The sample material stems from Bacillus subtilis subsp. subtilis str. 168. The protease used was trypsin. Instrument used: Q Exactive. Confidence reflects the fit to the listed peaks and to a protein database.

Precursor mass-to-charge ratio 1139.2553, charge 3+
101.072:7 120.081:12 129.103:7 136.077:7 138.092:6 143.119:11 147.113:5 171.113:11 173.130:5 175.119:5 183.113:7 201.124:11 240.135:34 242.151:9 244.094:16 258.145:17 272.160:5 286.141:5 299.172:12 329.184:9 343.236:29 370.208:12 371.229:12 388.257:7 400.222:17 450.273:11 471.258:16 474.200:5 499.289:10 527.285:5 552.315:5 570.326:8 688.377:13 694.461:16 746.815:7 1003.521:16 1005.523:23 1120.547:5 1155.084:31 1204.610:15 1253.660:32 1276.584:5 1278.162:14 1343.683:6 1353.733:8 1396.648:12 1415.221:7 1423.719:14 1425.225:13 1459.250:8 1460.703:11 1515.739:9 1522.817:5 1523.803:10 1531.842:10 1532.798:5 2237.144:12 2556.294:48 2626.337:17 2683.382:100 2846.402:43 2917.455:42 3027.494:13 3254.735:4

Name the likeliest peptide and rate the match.
VTGLQAYGAFVALDEETQGLVHISEVTHGFVK (0.99)

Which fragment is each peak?
101.072,Q immonium
120.081,F immonium
129.103,y1-H2O
136.077,Y immonium
143.119,int(GL-CO)
147.113,y1
171.113,int(GL)
173.130,a2
183.113,b2-H2O
201.124,b2
240.135,b3-H2O
242.151,int(LQ)
258.145,b3
272.160,int(TGL)
299.172,int(GLQ)
343.236,a4
370.208,int(GLQA)
371.229,b4
400.222,int(TGLQ)
450.273,y4
499.289,b5
552.315,b6-H2O
570.326,b6
688.377,y6
1003.521,y9
1005.523,y18(2+)
1155.084,y21(2+)
1204.610,y22(2+)
1253.660,y11
1278.162,y23(2+)
1415.221,b27(2+)
1423.719,y26(2+)
1459.250,y27(2+)
1522.817,y14
2626.337,y24
2683.382,y25
2846.402,y26
2917.455,y27
3027.494,y28-H2O